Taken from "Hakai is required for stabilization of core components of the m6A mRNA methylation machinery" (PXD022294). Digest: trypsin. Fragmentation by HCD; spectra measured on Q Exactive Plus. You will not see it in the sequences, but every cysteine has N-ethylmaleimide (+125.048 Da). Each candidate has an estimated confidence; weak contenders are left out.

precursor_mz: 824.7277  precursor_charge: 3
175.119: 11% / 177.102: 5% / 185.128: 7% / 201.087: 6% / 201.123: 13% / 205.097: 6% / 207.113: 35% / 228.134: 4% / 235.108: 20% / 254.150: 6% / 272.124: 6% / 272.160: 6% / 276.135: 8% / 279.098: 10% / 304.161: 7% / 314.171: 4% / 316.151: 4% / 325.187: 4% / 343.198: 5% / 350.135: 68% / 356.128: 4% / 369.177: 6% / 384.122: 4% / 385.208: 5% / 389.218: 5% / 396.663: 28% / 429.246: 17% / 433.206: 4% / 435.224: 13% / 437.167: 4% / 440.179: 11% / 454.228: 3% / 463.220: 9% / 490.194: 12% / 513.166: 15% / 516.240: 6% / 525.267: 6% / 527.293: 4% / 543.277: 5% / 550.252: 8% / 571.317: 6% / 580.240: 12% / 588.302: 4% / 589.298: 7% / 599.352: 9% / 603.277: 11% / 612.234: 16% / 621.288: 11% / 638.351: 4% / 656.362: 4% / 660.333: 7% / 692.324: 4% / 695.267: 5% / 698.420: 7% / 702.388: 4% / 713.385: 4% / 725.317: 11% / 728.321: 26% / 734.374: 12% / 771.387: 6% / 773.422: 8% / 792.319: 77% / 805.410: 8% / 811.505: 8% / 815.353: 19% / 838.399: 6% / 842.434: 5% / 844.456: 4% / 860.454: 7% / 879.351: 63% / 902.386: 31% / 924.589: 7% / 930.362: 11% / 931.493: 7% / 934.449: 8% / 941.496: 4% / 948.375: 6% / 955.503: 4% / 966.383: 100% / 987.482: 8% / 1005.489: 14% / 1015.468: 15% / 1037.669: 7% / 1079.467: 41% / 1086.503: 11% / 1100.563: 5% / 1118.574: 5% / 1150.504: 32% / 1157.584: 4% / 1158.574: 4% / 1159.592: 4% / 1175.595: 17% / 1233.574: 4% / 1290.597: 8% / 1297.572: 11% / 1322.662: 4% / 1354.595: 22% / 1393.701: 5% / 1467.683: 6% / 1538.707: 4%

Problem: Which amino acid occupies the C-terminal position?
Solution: R, that is, arginine.

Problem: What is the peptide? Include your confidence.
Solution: AYDISALAEALGFALSSPDM[+15.9949]EER
Estimated confidence: 99%

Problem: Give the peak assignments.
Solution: y1 175.119, y2 304.161, y3 433.206, y4 580.240, y5 695.267, y6 792.319, y6 2+ 396.663, y7 879.351, y7 2+ 440.179, y8 966.383, y9 1079.467, y10 1150.504, y11 1297.572, y12 1354.595, y13 1467.683, y14 1538.707, b2 235.108, b3 350.135, b4 463.220, b5 550.252, b6 621.288, b7 734.374, b8 805.410, b9 934.449, b10 1005.489, b11 1118.574, b12 1175.595, b13 1322.662, b14 1393.701, y4-CH4SO 516.240, y6-CH4SO 728.321, y7-CH4SO 815.353, y8-CH4SO 902.386, y8-H2O 948.375, y9-CH4SO 1015.468, y10-CH4SO 1086.503, y11-CH4SO 1233.574, y12-CH4SO 1290.597, b6-H2O 603.277, b10-H2O 987.482, b11-H2O 1100.563, b12-H2O 1157.584, a2 207.113, a4 435.224, internal GF-CO 177.102, internal AL 185.128, internal AE 201.087, internal IS 201.123, internal GF 205.097, internal ISA-H2O 254.150, internal AEA 272.124, internal ISA 272.160, internal GFA 276.135, internal YD 279.098, internal LAE 314.171, internal DIS 316.151, internal SALA 343.198, internal ALAE 385.208, internal ALGF 389.218

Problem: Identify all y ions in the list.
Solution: y1, y2, y3, y4, y5, y6, y7, y8, y9, y10, y11, y12, y13 and y14.

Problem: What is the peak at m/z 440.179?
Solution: The ion at m/z 440.179 is y7 2+, corresponding to the last 7 residues (SPDMEER), charge 2+.